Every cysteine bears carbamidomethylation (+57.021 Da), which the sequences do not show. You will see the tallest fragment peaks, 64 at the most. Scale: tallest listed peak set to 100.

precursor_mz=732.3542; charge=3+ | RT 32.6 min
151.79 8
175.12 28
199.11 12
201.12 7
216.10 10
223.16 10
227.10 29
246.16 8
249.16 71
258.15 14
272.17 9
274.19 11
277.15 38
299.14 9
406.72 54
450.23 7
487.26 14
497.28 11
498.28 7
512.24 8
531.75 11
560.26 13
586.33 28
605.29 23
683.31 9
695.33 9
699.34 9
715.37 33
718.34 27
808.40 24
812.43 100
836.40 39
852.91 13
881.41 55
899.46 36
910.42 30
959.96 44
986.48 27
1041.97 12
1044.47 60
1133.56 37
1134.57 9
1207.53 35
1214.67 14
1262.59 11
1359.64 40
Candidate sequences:
* LYVDHAHPEFSSPEVTNPR (very strong, 99%)
Modifications: none
Molecular formula: C98H143N27O31
Precursor mass error: -1.6 ppm
Explained intensity: 74%
Cleavages seen: 15 of 18
Protein: Proteasome accessory factor PafA2 (FRAAL2870, Q0RLU0)
Location: 81-99
Observed mass: 2194.041 Da
Order taken from the database: L1-Y2, H5-A6, T16-N17
Fragment matches:
* 812.43 = y7
* 249.16 = a2
* 1044.47 = b9-H2O
* 406.72 = y7++
* 959.96 = y17++
* 1359.64 = y12
* 836.40 = b7
* 277.15 = b2
* 1133.56 = y10
* 899.46 = y8
* 715.37 = y6
* 910.42 = y16++
* 227.10 = int. PE
* 586.33 = y5
* 175.12 = y1
* 986.48 = y9
* 605.29 = b10++
* 487.26 = y4
* 852.91 = y15++
* 199.11 = int. PE-CO
* 531.75 = b9++
* 1262.59 = y11
* 216.10 = int. TN
* 272.17 = y2
* 699.34 = b6
* 683.31 = b12-H2O++
* 450.23 = y8++
* 201.12 = int. VT

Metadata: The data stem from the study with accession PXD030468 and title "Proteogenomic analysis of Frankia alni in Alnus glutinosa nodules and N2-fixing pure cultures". In terms of species, the sample is from Frankia alni. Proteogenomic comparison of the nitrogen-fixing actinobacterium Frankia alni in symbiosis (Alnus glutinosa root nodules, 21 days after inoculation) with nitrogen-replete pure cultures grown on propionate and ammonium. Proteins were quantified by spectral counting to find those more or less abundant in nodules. Sample conditions: strain: ACN14a. The digestion used trypsin. Data were collected on Q Exactive HF.